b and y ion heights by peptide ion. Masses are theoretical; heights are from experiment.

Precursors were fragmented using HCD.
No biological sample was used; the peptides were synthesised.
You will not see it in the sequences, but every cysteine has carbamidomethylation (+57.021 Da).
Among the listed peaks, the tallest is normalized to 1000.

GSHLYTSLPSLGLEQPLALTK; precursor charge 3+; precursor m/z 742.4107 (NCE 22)
147.113,114 (y1+);
248.160,472 (y2+);
321.713,38 (y6++);
361.245,294 (y3+);
385.742,35 (y7++);
395.204,39 (b4+);
430.219,48 (b8++);
432.282,145 (y4+);
450.263,107 (y8++);
478.745,68 (b9++);
506.806,127 (y9++);
522.261,113 (b10++);
535.316,123 (y10++);
545.366,25 (y5+);
558.267,47 (b5+);
578.803,134 (b11++);
591.858,148 (y11++);
607.314,513 (b12++);
642.419,906 (y6+);
659.315,63 (b6+);
663.856,316 (b13++);
683.901,1000 (y13++);
728.378,323 (b14++);
740.443,44 (y14++);
746.347,85 (b7+);
770.477,527 (y7+);
792.407,182 (b15++);
859.431,589 (b8+);
897.475,66 (b17++);
899.520,756 (y8+);
932.994,88 (b18++);
956.484,30 (b9+);
989.536,132 (b19++);
1012.604,203 (y9+);
1043.516,150 (b10+);
1069.625,619 (y10+);
1156.600,105 (b11+);
1182.709,56 (y11+);
1213.621,174 (b12+);
1269.741,51 (y12+);
1326.705,57 (b13+);
1366.794,38 (y13+);
1455.748,32 (b14+)

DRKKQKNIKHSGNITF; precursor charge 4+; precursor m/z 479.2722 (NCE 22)
166.086,331 (y1+);
267.134,80 (y2+);
392.743,4 (b6++);
506.307,5 (b8++);
512.290,83 (b13+++);
549.985,582 (b14+++);
570.354,5 (b9++);
583.667,1000 (b15+++);
767.932,8 (b13++);
824.474,5 (b14++)

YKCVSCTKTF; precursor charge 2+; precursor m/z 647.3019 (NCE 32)
166.086,362 (y1+);
267.134,607 (y2+);
292.166,649 (b2+);
395.229,151 (y3+);
452.196,387 (b3+);
551.265,363 (b4+);
564.762,190 (b9++);
565.770,272 (y9++);
638.297,241 (b5+);
743.339,554 (y6+);
842.408,289 (y7+);
1002.438,1000 (y8+);
1027.470,213 (b8+)

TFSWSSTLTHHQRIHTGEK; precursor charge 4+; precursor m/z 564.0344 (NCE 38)
147.113,886 (y1+);
249.123,774 (b2+);
286.145,118 (y5++);
333.177,122 (y3+);
336.155,149 (b3+);
434.225,445 (y4+);
553.297,322 (y9++);
571.283,308 (y5+);
621.826,121 (y10++);
672.350,266 (y11++);
684.367,92 (y6+);
728.892,295 (y12++);
779.416,259 (y13++);
822.932,148 (y14++);
866.448,1000 (y15++);
968.527,328 (y8+);
1105.586,286 (y9+)

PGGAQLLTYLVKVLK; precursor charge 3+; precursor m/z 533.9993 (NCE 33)
147.113,176 (y1+);
155.081,79 (b2+);
212.103,64 (b3+);
260.197,66 (y2+);
283.140,134 (b4+);
350.260,62 (y6++);
359.265,115 (y3+);
411.199,598 (b5+);
431.792,194 (y7++);
482.315,196 (y8++);
487.360,218 (y4+);
524.283,1000 (b6+);
586.429,442 (y5+);
637.367,197 (b7+);
699.513,451 (y6+);
738.414,123 (b8+);
751.969,143 (y14++);
862.576,494 (y7+);
901.478,95 (b9+);
963.624,760 (y8+);
1076.708,127 (y9+)

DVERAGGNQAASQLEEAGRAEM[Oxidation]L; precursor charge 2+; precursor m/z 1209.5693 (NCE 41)
132.102,75 (y1+);
215.103,663 (b2+);
279.137,133 (y2+);
344.145,276 (b3+);
500.246,859 (b4+);
535.255,245 (b11++);
571.283,164 (b5+);
578.771,73 (b12++);
685.326,179 (b7+);
763.377,179 (y7+);
799.369,373 (b8+);
810.388,99 (y15++);
927.428,448 (b9+);
970.464,921 (b19++);
998.465,374 (b10+);
1005.983,636 (b20++);
1069.502,461 (b11+);
1070.504,1000 (b21++);
1134.546,383 (y10+);
1156.534,354 (b12+);
1284.593,208 (b13+)

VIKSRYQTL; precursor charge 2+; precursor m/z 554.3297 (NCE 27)
132.102,17 (y1+);
213.160,192 (b2+);
233.150,91 (y2+);
341.255,9 (b3+);
428.287,17 (b4+);
438.259,70 (b7++);
448.253,655 (y7++);
488.782,117 (b8++);
504.795,260 (y8++);
584.388,25 (b5+);
680.373,38 (y5+);
747.451,23 (b6+);
767.405,431 (y6+);
875.510,101 (b7+);
895.500,1000 (y7+);
976.557,14 (b8+);
1008.584,53 (y8+)